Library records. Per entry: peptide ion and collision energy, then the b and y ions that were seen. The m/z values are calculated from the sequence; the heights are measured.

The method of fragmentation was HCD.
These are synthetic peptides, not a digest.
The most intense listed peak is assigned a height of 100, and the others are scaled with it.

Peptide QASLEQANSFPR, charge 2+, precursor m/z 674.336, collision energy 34
175.12 31 y1
200.10 100 b2
287.14 5 b3
400.22 10 b4
657.32 3 b6
691.35 12 y6

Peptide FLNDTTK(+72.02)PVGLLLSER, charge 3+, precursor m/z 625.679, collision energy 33
175.12 19 y1
261.16 11 b2
304.16 5 y2
309.18 1 y5²⁺
375.20 4 b3
391.19 24 y3
446.72 1 b7²⁺
490.23 9 b4
492.30 9 y9²⁺
495.25 2 b8²⁺
504.28 40 y4
591.28 6 b5
592.36 2 y10²⁺
617.36 41 y5
692.33 4 b6
730.45 9 y6
787.47 100 y7
886.54 17 y8
892.44 9 b7
983.59 78 y9
1145.58 3 b10
1183.70 3 y10
1258.67 1 b11

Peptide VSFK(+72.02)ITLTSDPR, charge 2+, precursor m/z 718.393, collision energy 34
175.12 10 y1
187.11 3 b2
272.17 100 y2
334.18 1 b3
474.23 2 y4
534.29 6 b4
575.28 5 y5
631.34 2 b11²⁺
647.38 1 b5
688.36 7 y6
789.41 29 y7
902.49 24 y8
1102.61 7 y9
1249.68 2 y10
1336.71 2 y11

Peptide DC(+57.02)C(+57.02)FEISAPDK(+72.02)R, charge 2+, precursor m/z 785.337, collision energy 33
175.12 21 y1
375.24 77 y2
587.31 49 y4
658.35 35 y5
745.38 100 y6
858.47 58 y7
987.51 46 y8
1134.58 36 y9

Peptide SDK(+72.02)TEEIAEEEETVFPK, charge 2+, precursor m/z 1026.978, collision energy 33
147.11 25 y1
244.17 100 y2
391.23 75 y3
403.18 79 b3
490.30 10 y4
504.23 19 b4
591.35 18 y5
633.27 10 b5
720.39 13 y6
762.32 17 b6
849.44 18 y7
978.48 12 y8
1107.52 17 y9
1178.56 62 y10
1291.64 27 y11
1420.68 15 y12
1549.73 13 y13
1650.77 9 y14

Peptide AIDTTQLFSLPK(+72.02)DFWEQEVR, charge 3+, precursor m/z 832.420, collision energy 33
175.12 33 y1
185.13 19 b2
266.15 2 y4²⁺
274.19 26 y2
300.16 11 b3
401.20 7 b4
403.23 10 y3
497.24 4 y7²⁺
502.25 5 b5
531.29 36 y4
630.31 15 b6
654.81 4 y9²⁺
660.33 47 y5
703.34 73 y10²⁺
743.39 13 b7
759.88 2 y11²⁺
825.42 10 b14²⁺
846.41 60 y6
890.46 5 b8
977.49 5 b9
993.48 61 y7
1108.51 83 y8
1308.62 28 y9
1405.67 100 y10
1518.76 5 y11
1605.79 7 y12
1752.86 4 y13

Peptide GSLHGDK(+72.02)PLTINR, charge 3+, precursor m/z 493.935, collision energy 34
145.06 1 b2
175.12 21 y1
252.15 1 y4²⁺
258.14 2 b3
289.16 12 y2
357.22 6 y6²⁺
384.19 9 b7²⁺
395.20 12 b4
402.25 27 y3
432.71 12 b8²⁺
452.23 4 b5
489.26 1 b9²⁺
503.29 100 y4
539.78 1 b10²⁺
567.25 18 b6
616.38 29 y5
713.43 35 y6
767.37 47 b7
977.51 1 b9
1085.59 1 y9

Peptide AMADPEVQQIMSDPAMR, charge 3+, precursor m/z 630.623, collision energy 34
175.12 28 y1
203.08 17 b2
237.63 2 y4²⁺
274.12 5 b3
295.14 1 y5²⁺
306.16 1 y2
377.20 3 y3
389.15 8 b4
474.25 100 y4
486.20 2 b5
589.28 5 y5
615.24 12 b6
676.31 22 y6
714.31 10 b7
807.35 41 y7
842.37 5 b8
920.43 11 y8
970.43 9 b9
1048.49 10 y9
1083.51 2 b10
1176.55 4 y10
1275.62 2 y11